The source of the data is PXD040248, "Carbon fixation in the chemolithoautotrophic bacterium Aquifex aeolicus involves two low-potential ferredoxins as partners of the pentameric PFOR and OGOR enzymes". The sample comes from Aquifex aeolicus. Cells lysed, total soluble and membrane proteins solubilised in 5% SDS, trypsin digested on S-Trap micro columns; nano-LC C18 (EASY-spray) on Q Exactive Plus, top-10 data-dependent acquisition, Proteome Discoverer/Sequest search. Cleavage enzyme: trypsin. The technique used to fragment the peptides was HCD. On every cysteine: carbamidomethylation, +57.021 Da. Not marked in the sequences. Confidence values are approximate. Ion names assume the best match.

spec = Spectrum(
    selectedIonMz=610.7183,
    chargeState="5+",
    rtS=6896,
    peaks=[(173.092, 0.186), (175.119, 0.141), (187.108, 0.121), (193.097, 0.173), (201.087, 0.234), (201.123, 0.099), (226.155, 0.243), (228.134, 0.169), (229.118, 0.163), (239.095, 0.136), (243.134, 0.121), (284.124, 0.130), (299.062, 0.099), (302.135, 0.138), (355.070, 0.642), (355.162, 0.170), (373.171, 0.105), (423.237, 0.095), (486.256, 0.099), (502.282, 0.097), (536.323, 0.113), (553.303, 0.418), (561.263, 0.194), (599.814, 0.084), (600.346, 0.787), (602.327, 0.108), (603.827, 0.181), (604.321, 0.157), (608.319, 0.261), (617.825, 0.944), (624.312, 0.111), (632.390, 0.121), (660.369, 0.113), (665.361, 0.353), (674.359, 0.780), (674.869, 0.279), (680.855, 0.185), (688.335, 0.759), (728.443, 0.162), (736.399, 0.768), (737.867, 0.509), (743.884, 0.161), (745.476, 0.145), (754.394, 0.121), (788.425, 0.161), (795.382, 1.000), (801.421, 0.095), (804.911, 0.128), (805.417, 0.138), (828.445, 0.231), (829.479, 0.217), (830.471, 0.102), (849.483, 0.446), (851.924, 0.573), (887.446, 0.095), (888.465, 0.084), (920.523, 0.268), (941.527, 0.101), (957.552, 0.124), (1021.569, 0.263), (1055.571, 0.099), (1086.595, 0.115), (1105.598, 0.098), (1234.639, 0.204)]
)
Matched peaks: y1 +R at 175.12 | y5 at 600.35 | y6 +K at 728.44 | y8 +QT at 957.55 | y9 +E at 1086.60 | y10 2+ +E at 608.32 | y11 2+ +C at 688.34 | y12 2+ +V at 737.87 | y13 2+ +D at 795.38 | y14 2+ +L at 851.92 | b2 +KP at 226.16 | b6 at 632.39 | b7 +L at 745.48 | b11 at 1105.60 | b11 2+ at 553.30 | b12 +E at 1234.64 | b12 2+ at 617.83 | b13 2+ +I at 674.36 | b15 2+ +LD at 788.43 | b5-NH3 at 502.28 | b13-H2O 2+ at 665.36 | internal-LS at 201.12 | internal-LD at 229.12 | internal-EI at 243.13
First choice: KPHVGILSTGDEILDVCEEQTKPSQIR [99%]
Calculated mass: 3048.5550 Da
Matched intensity: 53%
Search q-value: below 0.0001
Observed mass: 3048.555 Da
Stretches of unproven order: K1-P2, H3-I6, S8-D11, Q20-T21, P23-I26